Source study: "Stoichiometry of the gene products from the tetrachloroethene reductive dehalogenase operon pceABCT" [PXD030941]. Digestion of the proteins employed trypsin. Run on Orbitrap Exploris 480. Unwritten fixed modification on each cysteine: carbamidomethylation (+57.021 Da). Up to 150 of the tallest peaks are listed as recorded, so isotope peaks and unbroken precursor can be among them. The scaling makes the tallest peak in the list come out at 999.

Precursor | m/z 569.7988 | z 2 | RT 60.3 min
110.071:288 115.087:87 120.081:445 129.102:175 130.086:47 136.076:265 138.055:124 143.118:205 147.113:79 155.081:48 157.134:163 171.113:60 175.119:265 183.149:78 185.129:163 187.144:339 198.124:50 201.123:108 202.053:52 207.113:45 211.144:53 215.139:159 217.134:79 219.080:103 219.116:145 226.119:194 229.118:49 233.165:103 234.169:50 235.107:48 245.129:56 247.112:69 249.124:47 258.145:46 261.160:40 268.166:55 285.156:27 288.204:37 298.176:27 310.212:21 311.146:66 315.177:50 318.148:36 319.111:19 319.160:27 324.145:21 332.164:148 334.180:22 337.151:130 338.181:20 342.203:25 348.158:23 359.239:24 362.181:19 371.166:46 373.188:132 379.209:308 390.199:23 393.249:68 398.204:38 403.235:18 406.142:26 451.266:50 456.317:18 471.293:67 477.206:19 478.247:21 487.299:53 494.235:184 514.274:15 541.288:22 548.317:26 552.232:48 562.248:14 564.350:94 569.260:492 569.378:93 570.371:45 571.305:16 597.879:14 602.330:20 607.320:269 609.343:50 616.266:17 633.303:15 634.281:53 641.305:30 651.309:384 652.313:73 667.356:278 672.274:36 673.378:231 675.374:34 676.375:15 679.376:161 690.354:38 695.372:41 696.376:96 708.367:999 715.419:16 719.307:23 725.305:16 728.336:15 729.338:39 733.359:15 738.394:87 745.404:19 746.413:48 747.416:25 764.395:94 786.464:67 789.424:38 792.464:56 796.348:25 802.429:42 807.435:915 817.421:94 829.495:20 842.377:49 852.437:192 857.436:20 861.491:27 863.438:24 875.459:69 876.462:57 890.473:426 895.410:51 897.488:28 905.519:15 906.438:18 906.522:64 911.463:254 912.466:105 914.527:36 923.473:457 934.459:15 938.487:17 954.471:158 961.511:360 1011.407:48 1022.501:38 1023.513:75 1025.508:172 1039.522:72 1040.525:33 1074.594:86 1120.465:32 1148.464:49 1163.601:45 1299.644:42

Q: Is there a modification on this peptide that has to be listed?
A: Yes, namely oxidation on M3.

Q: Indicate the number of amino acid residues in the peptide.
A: Its length is 10 residues.

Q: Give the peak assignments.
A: 175.119 y1 +R, 379.209 y3 +FG, 494.235 y4 +D, 607.320 y5 +L, 708.367 y6 +T, 807.435 y7 +V, 954.471 y8 +M(+15.99), 1025.508 y9 +A, 185.129 b2 +IA, 332.164 b3 +M(+15.99), 362.181 y3-NH3, 477.206 y4-NH3, 690.354 y6-H2O, 789.424 y7-H2O, 890.473 y8-CH4SO, 961.511 y9-CH4SO, 268.166 b3-CH4SO, 514.274 b5-H2O, 157.134 a2, 318.148 int(AM(+15.99)V), 348.158 int(M(+15.99)VT), 120.081 imm(F)

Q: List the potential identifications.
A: {"IAM(+15.99)VTLDFGR": 0.99}

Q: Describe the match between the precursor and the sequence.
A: The deviation from the calculated m/z of 569.7999 is -1.9 ppm.

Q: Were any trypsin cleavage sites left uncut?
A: Count: 0.

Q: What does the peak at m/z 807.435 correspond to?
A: m/z 807.435 is y7: the last 7 residues (VTLDFGR), charge 1+.